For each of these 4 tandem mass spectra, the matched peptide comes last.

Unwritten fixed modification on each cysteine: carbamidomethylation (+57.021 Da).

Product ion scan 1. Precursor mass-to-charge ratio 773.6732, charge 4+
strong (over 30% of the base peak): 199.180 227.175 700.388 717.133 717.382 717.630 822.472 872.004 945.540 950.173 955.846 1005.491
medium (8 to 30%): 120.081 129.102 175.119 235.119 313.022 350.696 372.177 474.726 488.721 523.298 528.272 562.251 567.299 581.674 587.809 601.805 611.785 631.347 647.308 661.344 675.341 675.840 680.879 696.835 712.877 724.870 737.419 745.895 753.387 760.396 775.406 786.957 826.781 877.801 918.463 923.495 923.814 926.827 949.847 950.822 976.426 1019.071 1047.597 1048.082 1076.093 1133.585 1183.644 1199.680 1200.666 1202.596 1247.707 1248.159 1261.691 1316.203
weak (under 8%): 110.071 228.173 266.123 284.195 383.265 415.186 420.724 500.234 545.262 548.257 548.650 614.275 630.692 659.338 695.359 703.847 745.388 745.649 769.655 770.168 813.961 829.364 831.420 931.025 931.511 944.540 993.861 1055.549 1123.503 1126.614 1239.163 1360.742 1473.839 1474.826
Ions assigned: [(175.119, "y1"), (700.388, "y5"), (350.696, "y5²⁺"), (831.420, "y6"), (918.463, "y7"), (1005.491, "y8"), (1133.585, "y9"), (567.299, "y9²⁺"), (1261.691, "y10"), (631.347, "y10²⁺"), (1360.742, "y11"), (680.879, "y11²⁺"), (1473.839, "y12"), (737.419, "y12²⁺"), (786.957, "y13²⁺"), (822.472, "y14²⁺"), (548.650, "y14³⁺"), (872.004, "y15²⁺"), (581.674, "y15³⁺"), (945.540, "y16²⁺"), (630.692, "y16³⁺"), (1019.071, "y17²⁺"), (1047.597, "y18²⁺"), (1076.093, "y19²⁺"), (1126.614, "y20²⁺"), (1183.644, "y21²⁺"), (1316.203, "y23²⁺"), (877.801, "y23³⁺"), (923.495, "y24³⁺"), (955.846, "y25³⁺"), (717.133, "y25⁴⁺"), (227.175, "b2"), (420.724, "b7²⁺"), (1055.549, "b10"), (528.272, "b10²⁺"), (1202.596, "b11"), (601.805, "b11²⁺"), (675.341, "b12²⁺"), (724.870, "b13²⁺"), (760.396, "b14²⁺"), (813.961, "y14-NH3²⁺"), (1239.163, "y22-NH3²⁺"), (199.180, "a2"), (235.119, "int. PH"), (266.123, "int. HQ"), (284.195, "int. AVL"), (372.177, "int. PHH"), (383.265, "int. VAVL"), (500.234, "int. PHHQ"), (614.275, "int. PHHQN"), (110.071, "immonium H"), (120.081, "immonium F"), (675.840, "b12²⁺ iso1"), (717.382, "y25⁴⁺ iso1"), (717.630, "y25⁴⁺ iso2")]
Top candidate: ILPHHQNTGGFFVAVLVKKSSMPWNKR
How sure: 0.99
Calculated monoisotopic mass: 3090.6702 Da
Order not fixed by the main ion series: H5-Q6, P23-K26

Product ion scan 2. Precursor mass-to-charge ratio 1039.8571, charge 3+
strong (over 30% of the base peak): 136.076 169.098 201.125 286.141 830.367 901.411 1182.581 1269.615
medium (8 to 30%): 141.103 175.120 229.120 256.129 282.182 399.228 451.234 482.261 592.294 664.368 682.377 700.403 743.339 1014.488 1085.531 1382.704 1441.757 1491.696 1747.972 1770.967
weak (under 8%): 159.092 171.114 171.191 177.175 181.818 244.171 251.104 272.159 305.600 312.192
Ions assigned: [(175.120, "y1"), (451.234, "y3"), (743.339, "y5"), (830.367, "y6"), (901.411, "y7"), (1014.488, "y8"), (1085.531, "y9"), (1182.581, "y10"), (1269.615, "y11"), (1382.704, "y12"), (229.120, "b2"), (286.141, "b3"), (399.228, "b4"), (482.261, "b5-H2O"), (682.377, "b7-H2O"), (201.125, "a2"), (141.103, "int. PA-CO"), (169.098, "int. PA"), (171.114, "int. LG"), (251.104, "int. SY"), (256.129, "int. SPA"), (282.182, "int. PAL"), (136.076, "immonium Y"), (159.092, "immonium W")]
Top candidate: DLGLTTVWEDQLSYLLSPALASYEFER isolated at M+1
How sure: 0.90
Calculated monoisotopic mass: 3115.5390 Da
Order not fixed by the main ion series: D1-L2, T5-L15, Y23-E24, F25-E26

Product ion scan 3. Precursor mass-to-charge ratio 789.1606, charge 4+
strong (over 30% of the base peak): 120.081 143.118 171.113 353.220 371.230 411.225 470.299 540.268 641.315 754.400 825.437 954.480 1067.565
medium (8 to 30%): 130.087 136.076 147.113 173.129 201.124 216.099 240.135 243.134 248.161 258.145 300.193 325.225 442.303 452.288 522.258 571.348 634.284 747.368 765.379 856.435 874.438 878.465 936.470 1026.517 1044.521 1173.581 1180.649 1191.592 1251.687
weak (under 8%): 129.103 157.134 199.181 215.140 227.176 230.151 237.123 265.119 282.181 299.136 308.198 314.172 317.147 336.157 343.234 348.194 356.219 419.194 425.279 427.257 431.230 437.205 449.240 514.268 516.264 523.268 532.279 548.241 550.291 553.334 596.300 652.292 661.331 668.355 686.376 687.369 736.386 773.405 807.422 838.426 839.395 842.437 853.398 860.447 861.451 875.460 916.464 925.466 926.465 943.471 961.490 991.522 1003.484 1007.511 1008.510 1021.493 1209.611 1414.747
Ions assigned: [(147.113, "y1"), (248.161, "y2"), (411.225, "y3"), (540.268, "y4"), (641.315, "y5"), (754.400, "y6"), (825.437, "y7"), (954.480, "y8"), (1067.565, "y9"), (1180.649, "y10"), (1251.687, "y11"), (1414.747, "y12"), (916.464, "y16²⁺"), (171.113, "b2"), (258.145, "b3"), (371.230, "b4"), (470.299, "b5"), (571.348, "b6"), (686.376, "b7"), (773.405, "b8"), (961.490, "b10"), (1209.611, "b12"), (129.103, "y1-H2O"), (130.087, "y1-NH3"), (522.258, "y4-H2O"), (736.386, "y6-H2O"), (807.422, "y7-H2O"), (936.470, "y8-H2O"), (240.135, "b3-H2O"), (353.220, "b4-H2O"), (452.288, "b5-H2O"), (553.334, "b6-H2O"), (856.435, "b9-H2O"), (943.471, "b10-H2O"), (1044.521, "b11-H2O"), (1191.592, "b12-H2O"), (143.118, "a2"), (230.151, "a3"), (343.234, "a4"), (442.303, "a5"), (173.129, "int. SL-CO"), (199.181, "int. LI-CO"), (201.124, "int. SL"), (215.140, "int. IT"), (216.099, "int. SQ"), (227.176, "int. LI"), (237.123, "int. TY-CO"), (243.134, "int. IE"), (265.119, "int. TY"), (282.181, "int. VSL-H2O"), (299.136, "int. SQT-H2O"), (300.193, "int. VSL"), (314.172, "int. IEA"), (317.147, "int. SQT"), (336.157, "int. STF"), (348.194, "int. FLS"), (356.219, "int. LIE"), (427.257, "int. ALIE"), (437.205, "int. TSTF"), (449.240, "int. STFL"), (120.081, "immonium F"), (136.076, "immonium Y")]
Top candidate: AVSLVTDSTSTFLSQTTYALIEAITEYTK
How sure: 0.99
Calculated monoisotopic mass: 3152.6017 Da
Order not fixed by the main ion series: A1-V2, T9-S10, T11-F12, S14-T17

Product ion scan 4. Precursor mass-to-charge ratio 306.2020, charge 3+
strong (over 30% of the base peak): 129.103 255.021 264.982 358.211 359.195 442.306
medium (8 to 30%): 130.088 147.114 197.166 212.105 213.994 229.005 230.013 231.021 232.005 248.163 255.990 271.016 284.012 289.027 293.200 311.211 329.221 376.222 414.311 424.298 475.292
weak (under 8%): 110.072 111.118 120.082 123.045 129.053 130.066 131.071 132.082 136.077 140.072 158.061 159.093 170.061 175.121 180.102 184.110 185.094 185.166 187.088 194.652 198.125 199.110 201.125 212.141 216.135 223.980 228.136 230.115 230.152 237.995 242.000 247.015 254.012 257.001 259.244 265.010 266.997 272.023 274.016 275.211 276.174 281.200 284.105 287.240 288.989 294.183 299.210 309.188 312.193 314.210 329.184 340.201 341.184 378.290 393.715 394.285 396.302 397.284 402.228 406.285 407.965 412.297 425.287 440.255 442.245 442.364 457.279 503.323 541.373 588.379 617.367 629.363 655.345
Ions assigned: [(147.114, "y1"), (248.163, "y2"), (376.222, "y3"), (475.292, "y4"), (588.379, "y5"), (216.135, "b2"), (329.221, "b3"), (442.306, "b4"), (541.373, "b5"), (129.103, "y1-H2O"), (130.088, "y1-NH3"), (230.152, "y2-H2O"), (358.211, "y3-H2O"), (359.195, "y3-NH3"), (180.102, "y3-NH3²⁺"), (457.279, "y4-H2O"), (198.125, "b2-H2O"), (199.110, "b2-NH3"), (311.211, "b3-H2O"), (312.193, "b3-NH3"), (424.298, "b4-H2O"), (414.311, "a4"), (314.210, "int. SLL"), (329.184, "int. VQT")]
Top candidate: KSLLVQTK
How sure: 0.99
Calculated monoisotopic mass: 915.5753 Da
Order not fixed by the main ion series: K1-S2

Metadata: The sample material stems from Homo sapiens. Peptides were produced with trypsin as the protease. Fragmented by HCD.